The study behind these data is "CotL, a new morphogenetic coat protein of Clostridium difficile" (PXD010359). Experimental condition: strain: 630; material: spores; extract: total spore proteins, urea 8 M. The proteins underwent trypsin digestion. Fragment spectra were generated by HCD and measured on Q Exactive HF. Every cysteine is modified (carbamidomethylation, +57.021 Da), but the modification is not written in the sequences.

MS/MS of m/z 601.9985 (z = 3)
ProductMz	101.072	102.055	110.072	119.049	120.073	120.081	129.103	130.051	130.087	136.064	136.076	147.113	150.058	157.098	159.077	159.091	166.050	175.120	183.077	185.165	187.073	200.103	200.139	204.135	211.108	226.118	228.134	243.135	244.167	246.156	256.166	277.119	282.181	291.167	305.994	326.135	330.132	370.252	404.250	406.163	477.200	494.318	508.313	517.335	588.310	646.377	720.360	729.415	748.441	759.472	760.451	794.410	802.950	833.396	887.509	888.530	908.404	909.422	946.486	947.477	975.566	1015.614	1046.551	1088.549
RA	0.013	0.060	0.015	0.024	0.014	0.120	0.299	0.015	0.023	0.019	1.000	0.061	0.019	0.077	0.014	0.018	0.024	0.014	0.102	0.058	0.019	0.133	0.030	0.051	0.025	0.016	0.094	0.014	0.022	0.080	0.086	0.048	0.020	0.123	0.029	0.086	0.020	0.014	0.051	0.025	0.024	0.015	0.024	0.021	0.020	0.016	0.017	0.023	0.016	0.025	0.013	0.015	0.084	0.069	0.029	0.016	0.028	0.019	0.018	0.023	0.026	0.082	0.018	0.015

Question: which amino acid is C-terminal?
K, lysine.

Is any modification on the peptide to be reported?
Modifications to report: none.

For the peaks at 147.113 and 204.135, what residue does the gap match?
The gap equals 57.022 and corresponds to glycine (G), which has a residue mass of 57.021.

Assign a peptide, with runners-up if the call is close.
AQFEEAIKQLEIISGK
Est. probability: 99%
Other candidates: n/a

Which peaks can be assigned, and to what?
y1 (147.113); y2 (204.135); y3 (291.167); y4 (404.250); y5 (517.335); y6 (646.377); y9 (1015.614); y9++ (508.313); y13++ (729.415); y14++ (802.950); b2 (200.103); y1-H2O (129.103); y1-NH3 (130.087); b2-NH3 (183.077); internal EEA (330.132); internal FEE (406.163); internal FEEA (477.200); immonium Q (101.072); immonium E (102.055); immonium F (120.081)

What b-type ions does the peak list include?
b2.

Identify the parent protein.
(R)-2-hydroxyisocaproyl-CoA dehydratase alpha subunit (hadB, Q5U924), residues 158 to 173; the same sequence is also encoded elsewhere (other genes: 2).

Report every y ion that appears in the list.
y1, y2, y3, y4, y5, y6, y9, y13 and y14.

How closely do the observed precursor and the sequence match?
The deviation from the calculated m/z of 601.9999 is -2.3 ppm.